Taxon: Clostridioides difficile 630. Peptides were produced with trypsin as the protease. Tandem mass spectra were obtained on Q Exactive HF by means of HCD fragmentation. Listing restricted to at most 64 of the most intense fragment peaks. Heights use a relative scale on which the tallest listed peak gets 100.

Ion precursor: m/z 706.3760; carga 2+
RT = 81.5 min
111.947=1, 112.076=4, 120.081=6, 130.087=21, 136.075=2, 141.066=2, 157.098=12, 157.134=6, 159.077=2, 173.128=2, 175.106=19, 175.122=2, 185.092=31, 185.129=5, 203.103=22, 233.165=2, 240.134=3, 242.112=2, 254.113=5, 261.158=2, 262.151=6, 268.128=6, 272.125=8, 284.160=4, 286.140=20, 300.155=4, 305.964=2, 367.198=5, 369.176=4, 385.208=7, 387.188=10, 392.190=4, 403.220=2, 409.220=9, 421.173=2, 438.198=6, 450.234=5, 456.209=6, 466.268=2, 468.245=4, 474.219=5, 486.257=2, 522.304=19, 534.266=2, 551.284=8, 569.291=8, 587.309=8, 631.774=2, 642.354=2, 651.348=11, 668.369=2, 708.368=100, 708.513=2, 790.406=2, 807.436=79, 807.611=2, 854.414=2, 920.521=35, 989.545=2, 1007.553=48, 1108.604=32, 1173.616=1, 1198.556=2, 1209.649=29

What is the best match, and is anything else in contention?
TTTTSLVGEIFSR
ID confidence: 0.99

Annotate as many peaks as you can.
120.08 immonium F, 157.10 int VG, 175.11 a2, 185.09 b2-18, 203.10 b2, 233.17 int IF-28, 261.16 int IF, 262.15 y2, 286.14 b3-18, 300.16 int GEI, 387.19 b4-18, 392.19 y3-17, 403.22 int TTSL, 409.22 y3, 474.22 b5-18, 522.30 y4, 587.31 b6-18, 651.35 y5, 708.37 y6, 790.41 y7-17, 807.44 y7, 920.52 y8, 989.55 y9-18, 1007.55 y9, 1108.60 y10, 1209.65 y11

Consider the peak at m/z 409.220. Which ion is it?
At m/z 409.220 the ion is y3, which denotes the last 3 residues (FSR), charge 1+.

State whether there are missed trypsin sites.
No missed sites.